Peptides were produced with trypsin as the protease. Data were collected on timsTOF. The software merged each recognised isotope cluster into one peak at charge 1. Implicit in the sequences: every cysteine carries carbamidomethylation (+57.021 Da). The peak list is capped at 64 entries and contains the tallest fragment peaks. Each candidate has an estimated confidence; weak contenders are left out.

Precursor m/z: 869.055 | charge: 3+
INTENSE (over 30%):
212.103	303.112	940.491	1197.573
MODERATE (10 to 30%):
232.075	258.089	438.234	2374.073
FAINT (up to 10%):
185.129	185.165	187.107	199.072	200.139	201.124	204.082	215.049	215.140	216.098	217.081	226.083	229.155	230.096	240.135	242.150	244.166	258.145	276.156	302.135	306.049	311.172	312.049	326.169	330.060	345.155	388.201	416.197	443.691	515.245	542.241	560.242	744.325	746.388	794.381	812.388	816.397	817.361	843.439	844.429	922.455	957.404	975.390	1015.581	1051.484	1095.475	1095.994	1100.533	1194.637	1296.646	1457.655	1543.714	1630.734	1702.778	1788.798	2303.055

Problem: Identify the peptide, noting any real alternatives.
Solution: ACALGSEQSASSCVPCPPGHYIEK 99%

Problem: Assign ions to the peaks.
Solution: {"y10": 1197.573, "y8": 940.491, "b3": 303.112, "b2": 232.075, "int PC": 258.089, "y22": 2374.073, "a2": 204.082, "y20^2": 1095.475, "y14": 1630.734, "y7": 843.439, "int PC-28": 230.096, "y11": 1296.646, "y2-18": 258.145, "b4": 416.197, "y13": 1543.714, "y9": 1100.533, "y21": 2303.055, "int QS": 216.098, "y16": 1788.798, "a4": 388.201, "y2": 276.156, "y6": 746.388, "int ALG": 242.150, "b6-18": 542.241, "b10-18": 957.404, "b6": 560.242, "int SE": 217.081, "int AL": 185.129, "int SE-18": 199.072, "b8": 817.361}

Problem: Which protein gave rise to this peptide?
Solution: Endosome/lysosome-associated apoptosis and autophagy regulator family member 2 (Elapor2, Q3UZV7), residues 605 to 628.

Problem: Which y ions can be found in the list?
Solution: y2, y6, y7, y8, y9, y10, y11, y13, y14, y16, y20, y21 and y22.